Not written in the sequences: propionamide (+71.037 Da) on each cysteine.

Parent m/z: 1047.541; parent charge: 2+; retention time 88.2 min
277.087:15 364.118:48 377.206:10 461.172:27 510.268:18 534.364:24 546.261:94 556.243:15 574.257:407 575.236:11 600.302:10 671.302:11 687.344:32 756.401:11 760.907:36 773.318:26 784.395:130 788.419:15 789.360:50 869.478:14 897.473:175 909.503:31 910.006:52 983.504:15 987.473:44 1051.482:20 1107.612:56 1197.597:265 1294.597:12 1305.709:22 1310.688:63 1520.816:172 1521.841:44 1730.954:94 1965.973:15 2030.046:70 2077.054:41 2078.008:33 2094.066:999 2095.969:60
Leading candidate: M(ox)ESPIPILPLPTPDAETEK
Conf.: 0.99
Theoretical neutral mass: 2093.0602 Da | Species: Homo sapiens | Precursor neutral mass: 2093.067 Da | Order taken from the database: M1-E2, P9-L10, P11-T12, P13-E16, T17-K19
Peak identities:
| m/z | ion |
|---|---|
| 377.206 | y3 |
| 789.360 | y7 |
| 987.473 | y9 |
| 1197.597 | y11 |
| 1310.688 | y12 |
| 1520.816 | y14 |
| 760.907 | y14 2+ |
| 1730.954 | y16 |
| 909.503 | y17 2+ |
| 277.087 | b2 |
| 364.118 | b3 |
| 461.172 | b4 |
| 574.257 | b5 |
| 671.302 | b6 |
| 784.395 | b7 |
| 897.473 | b8 |
| 1107.612 | b10 |
| 1305.709 | b12 |
| 556.243 | b5-H2O |
| 546.261 | a5 |
| 756.401 | a7 |
| 869.478 | a8 |
| 2094.066 | parent |
| 534.364 | internal PIPIL |
| 910.006 | y17 2+ isotope |

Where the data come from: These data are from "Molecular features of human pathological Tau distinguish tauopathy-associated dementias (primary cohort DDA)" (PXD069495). Sample origin: Homo sapiens. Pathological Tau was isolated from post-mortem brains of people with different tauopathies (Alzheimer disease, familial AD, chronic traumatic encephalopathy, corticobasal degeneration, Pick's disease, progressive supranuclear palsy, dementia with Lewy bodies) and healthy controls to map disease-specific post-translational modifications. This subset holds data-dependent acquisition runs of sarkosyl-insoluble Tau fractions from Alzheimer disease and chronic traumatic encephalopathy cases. Protease: trypsin. Spectra from timsTOF Pro.